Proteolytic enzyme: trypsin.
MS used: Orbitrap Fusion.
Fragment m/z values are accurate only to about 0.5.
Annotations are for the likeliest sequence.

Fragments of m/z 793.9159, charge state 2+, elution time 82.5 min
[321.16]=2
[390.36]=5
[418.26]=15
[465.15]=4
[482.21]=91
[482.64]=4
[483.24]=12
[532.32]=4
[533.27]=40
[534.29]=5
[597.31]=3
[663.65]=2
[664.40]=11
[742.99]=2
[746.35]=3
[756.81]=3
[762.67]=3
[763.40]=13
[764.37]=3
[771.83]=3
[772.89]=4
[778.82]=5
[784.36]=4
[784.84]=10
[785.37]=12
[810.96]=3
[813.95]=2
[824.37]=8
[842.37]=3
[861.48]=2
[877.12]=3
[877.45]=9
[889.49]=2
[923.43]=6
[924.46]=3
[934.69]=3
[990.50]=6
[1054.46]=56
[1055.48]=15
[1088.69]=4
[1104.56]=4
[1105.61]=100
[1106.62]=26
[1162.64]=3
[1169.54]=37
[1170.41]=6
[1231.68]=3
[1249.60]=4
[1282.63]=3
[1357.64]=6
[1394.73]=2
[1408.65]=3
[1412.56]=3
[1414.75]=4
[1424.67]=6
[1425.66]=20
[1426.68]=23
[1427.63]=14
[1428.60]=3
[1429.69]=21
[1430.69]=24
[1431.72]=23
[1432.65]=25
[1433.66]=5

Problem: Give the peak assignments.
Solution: 482.21 (y4); 597.31 (y5); 824.37 (y7); 923.43 (y8); 1054.46 (y9); 1169.54 (y10); 418.26 (b1); 533.27 (b2); 664.40 (b3); 763.40 (b4); 877.45 (b5); 990.50 (b6); 1105.61 (b7); 1162.64 (b8); 1249.60 (b9); 1412.56 (b10); 321.16 (y2-NH3); 465.15 (y4-NH3); 746.35 (b4-NH3); 1231.68 (b9-H2O); 1394.73 (b10-H2O); 390.36 (a1); 784.84 (precursor-H2O++); 534.29 (b2 13C); 764.37 (b4 13C); 924.46 (y8 13C); 1055.48 (y9 13C); 1106.62 (b7 13C); 1170.41 (y10 13C)

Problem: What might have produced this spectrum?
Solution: [TMTpro]-IDMVNLDGSYR [99%]

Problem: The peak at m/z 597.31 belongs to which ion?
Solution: m/z 597.31 is labelled y5, which refers to the last 5 residues (DGSYR), charge 1+.

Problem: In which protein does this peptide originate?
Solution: Low-density lipoprotein receptor-related protein 2 (LRP2, A0A5F8ALS4), residues 491 to 501 (other genes whose proteins hold it: 1).

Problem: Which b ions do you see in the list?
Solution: b1, b2, b3, b4, b5, b6, b7, b8, b9 and b10.